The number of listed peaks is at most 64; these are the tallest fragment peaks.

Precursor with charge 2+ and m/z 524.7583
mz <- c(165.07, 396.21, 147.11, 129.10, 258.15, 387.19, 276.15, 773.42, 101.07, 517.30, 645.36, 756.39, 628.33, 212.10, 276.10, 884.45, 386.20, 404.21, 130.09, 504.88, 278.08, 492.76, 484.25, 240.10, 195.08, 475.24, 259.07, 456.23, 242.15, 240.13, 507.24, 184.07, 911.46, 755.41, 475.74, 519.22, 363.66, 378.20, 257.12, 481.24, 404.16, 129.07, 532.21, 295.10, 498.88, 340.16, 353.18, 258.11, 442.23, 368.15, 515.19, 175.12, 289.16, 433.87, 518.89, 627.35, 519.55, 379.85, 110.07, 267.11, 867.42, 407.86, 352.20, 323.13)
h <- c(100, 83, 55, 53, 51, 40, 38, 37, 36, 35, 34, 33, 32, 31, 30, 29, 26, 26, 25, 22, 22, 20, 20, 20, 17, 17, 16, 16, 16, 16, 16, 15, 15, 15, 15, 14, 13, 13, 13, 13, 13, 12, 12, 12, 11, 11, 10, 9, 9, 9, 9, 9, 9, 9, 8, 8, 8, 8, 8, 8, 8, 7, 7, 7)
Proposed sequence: M(+15.99)QQQLQEK
Confidence in the match: secure
Molecular formula: C42H73N13O16S; Theoretical neutral mass: 1047.5019 Da; Share of listed intensity explained: 59%; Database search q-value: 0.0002; Stretches of unproven order: M1-Q2
Fragment assignments: Imm-Q = 101.07, y1-H2O = 129.10, y1-NH3 = 130.09, y1 = 147.11, b2-CH4SO = 212.10, QE-H2O internal = 240.10, QL internal = 242.15, QQ internal = 257.12, QE internal = 258.11, y2-H2O = 258.15, b2-NH3 = 259.07, b2 = 276.10, y2 = 276.15, b3-CH4SO = 340.16, y6-H2O++ = 378.20, y3-H2O = 386.20, y3-NH3 = 387.19, b3 = 404.16, y3 = 404.21, y7-H2O++ = 442.23, precursor-CH4SO++ = 492.76, b4-NH3 = 515.19, y4 = 517.30, b4 = 532.21, y5-H2O = 627.35, y5-NH3 = 628.33, y5 = 645.36, y6-H2O = 755.41, y6-NH3 = 756.39, y6 = 773.42, y7-NH3 = 884.45

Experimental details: Sample origin: Salmo salar. Protease: trypsin. Instrument: Q Exactive; fragmentation: HCD.